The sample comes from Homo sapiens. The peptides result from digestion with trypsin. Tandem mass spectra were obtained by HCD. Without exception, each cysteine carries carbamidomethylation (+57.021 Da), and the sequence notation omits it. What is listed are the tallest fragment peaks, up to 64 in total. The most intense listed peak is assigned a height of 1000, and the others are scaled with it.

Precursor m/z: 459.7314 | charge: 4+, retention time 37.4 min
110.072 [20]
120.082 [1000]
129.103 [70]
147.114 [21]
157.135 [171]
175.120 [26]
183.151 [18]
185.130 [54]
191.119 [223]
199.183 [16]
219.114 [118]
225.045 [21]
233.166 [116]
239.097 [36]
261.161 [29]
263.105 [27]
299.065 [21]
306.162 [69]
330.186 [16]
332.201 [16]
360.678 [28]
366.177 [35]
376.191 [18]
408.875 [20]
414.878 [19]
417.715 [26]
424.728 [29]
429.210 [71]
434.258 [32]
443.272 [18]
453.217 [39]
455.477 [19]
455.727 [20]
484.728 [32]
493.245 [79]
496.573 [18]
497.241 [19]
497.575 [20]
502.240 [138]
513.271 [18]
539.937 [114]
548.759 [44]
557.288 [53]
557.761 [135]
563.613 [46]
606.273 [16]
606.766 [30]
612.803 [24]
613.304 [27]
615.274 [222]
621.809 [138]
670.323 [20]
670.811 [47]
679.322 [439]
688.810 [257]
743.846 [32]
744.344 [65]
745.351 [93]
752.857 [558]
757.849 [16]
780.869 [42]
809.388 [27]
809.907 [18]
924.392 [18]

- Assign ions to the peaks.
  147.114,y1 +K
434.258,y3 +MR
424.728,y6++ +REE
493.245,y7++ +H
557.288,y8++ +K
621.809,y9++ +E
414.878,y9+++
679.322,y10++ +D
453.217,y10+++
752.857,y11++ +F
502.240,y11+++
809.388,y12++ +L
539.937,y12+++
563.613,y13+++ +A
219.114,b2 +FA
332.201,b3 +L
484.728,y7-NH3++
612.803,y9-H2O++
613.304,y9-NH3++
670.323,y10-H2O++
670.811,y10-NH3++
743.846,y11-H2O++
744.344,y11-NH3++
191.119,a2
455.477,prec-NH3++++
110.072,imm(H)
120.082,imm(F)
455.727,prec-NH3++++ isotope

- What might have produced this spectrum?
  FALFDEKHREEMRK (85%)

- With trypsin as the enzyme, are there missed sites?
  n = 3; after K7, R9 and R13.

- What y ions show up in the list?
  y1, y3, y6, y7, y8, y9, y10, y11, y12 and y13.

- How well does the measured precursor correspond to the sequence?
  Using the theoretical m/z of 459.7360, one obtains an error of -10.0 ppm.

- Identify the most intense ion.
  m/z 120.082 represents imm(F), namely the immonium ion of phenylalanine.